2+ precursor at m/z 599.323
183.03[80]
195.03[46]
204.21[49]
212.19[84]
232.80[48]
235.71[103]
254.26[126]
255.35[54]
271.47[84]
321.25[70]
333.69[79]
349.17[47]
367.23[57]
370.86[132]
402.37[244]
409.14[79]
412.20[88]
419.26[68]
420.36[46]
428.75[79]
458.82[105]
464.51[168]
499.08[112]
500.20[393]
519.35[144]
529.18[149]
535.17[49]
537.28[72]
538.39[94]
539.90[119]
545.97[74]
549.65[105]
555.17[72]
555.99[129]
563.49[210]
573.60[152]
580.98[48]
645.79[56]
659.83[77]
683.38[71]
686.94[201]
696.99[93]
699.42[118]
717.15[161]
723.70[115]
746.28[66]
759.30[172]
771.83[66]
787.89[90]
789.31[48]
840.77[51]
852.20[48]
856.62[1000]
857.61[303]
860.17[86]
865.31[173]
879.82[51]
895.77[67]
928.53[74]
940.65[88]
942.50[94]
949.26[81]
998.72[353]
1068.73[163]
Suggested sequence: AQAAPNKDVQR
Reliability: 0.99
Mods: none | Theoretical neutral mass: 1196.6262 Da | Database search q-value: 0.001 | Measured neutral mass: 1196.631 Da | Residues whose order the peaks leave open: A1-Q2, N6-D8, Q10-R11
What each peak is: {"183.03": "b2-NH3", "254.26": "b3-NH3", "271.47": "b3", "402.37": "y3", "428.75": "y7²⁺", "464.51": "y8²⁺", "500.20": "y9²⁺", "759.30": "y6", "856.62": "y7", "857.61": "y7 M+1", "895.77": "b9", "998.72": "y9"}

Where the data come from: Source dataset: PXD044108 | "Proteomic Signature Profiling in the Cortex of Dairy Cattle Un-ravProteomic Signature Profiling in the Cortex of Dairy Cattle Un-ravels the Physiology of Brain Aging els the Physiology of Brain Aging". Sample source (organism): Bos taurus. Sample details: material: brain cortex; health: healthy; treatment: aged (16-24 years). The peptides result from digestion with trypsin. Instrument = LTQ Orbitrap; fragmentation = CID. Fragment m/z values are accurate only to about 0.5.